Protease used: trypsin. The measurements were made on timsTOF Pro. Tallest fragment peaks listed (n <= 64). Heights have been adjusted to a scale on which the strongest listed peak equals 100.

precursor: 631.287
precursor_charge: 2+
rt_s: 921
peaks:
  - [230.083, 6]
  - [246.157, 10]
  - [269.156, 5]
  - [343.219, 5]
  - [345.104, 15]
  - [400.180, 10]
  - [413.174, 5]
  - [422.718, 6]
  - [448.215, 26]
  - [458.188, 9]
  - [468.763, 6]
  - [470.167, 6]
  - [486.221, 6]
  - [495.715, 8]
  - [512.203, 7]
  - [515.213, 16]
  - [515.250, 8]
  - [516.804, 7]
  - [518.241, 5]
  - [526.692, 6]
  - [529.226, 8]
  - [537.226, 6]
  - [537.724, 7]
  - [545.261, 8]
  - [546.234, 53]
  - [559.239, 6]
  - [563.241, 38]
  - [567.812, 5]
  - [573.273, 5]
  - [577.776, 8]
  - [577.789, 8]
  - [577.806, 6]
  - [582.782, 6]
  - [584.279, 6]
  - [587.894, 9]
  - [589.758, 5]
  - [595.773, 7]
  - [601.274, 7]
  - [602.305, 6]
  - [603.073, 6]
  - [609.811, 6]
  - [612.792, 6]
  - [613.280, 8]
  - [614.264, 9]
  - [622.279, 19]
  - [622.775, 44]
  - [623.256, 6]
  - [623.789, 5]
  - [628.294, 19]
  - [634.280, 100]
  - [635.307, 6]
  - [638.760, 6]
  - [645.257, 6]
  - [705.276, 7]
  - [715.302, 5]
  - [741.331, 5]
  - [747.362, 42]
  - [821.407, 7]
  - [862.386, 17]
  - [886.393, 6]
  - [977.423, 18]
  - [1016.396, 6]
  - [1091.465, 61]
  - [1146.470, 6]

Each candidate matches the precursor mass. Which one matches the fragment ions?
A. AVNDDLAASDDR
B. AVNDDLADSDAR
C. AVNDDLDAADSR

AVNDDLADSDAR (B).

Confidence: 99%
Assigned peaks: 634.280 [y6], 1091.465 [y10], 546.234 [y10^2], 622.775 [prec-17^2], 747.362 [y7], 563.241 [y5], 448.215 [y4], 622.279 [prec-18^2], 628.294 [b6], 977.423 [y9], 862.386 [y8], 515.213 [b5], 345.104 [int NDD], 246.157 [y2], 400.180 [b4], 458.188 [int NDDL], 595.773 [y11^2], 537.724 [y10-17^2], 537.226 [y10-18^2]